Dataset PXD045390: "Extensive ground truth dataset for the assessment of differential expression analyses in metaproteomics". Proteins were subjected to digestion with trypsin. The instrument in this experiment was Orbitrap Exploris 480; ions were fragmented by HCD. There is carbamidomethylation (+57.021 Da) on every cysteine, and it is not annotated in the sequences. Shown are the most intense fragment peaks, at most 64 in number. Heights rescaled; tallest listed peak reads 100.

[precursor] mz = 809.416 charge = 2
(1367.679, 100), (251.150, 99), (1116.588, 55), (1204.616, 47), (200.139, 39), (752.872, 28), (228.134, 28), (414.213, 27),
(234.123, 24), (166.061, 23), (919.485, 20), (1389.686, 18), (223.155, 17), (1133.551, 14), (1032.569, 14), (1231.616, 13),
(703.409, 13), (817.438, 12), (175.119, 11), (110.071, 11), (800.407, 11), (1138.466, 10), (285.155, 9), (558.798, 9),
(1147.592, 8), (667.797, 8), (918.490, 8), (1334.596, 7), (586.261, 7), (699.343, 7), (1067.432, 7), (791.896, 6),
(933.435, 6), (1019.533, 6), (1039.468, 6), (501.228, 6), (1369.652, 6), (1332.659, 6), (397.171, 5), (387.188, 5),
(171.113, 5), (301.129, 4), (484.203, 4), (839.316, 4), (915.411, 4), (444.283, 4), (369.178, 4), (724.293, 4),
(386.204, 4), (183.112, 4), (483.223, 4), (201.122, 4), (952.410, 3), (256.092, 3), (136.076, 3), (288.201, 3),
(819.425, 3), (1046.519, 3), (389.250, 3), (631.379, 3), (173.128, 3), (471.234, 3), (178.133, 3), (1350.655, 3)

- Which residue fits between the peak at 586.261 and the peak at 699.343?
  Between the peaks lies a gap of 113.082, matching leucine or isoleucine (L/I), for which the residue mass is 113.084.

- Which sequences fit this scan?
  #1 LHYGDLTDTSNLIR: 0.99

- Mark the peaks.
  {"110.071": "imm. H", "136.076": "imm. Y", "175.119": "y1", "223.155": "a2", "251.150": "b2", "288.201": "y2", "301.129": "internal HY", "387.188": "internal GDLT", "414.213": "b3", "471.234": "b4", "586.261": "b5", "699.343": "b6", "703.409": "y6", "752.872": "y13^2", "915.411": "b8", "919.485": "y8", "1032.569": "y9", "1147.592": "y10", "1204.616": "y11", "1350.655": "y12-NH3", "1367.679": "y12"}
Likely also present: NLGTDPTTGEELTLR [z=2] - b2 228.134, b3 285.155, b4 386.204, y3 389.250, b5 501.228, y5 631.379, y7 817.438, y8 918.490, y9 1019.533, y10 1116.588, y11 1231.616, y12 1332.659, y13 1389.686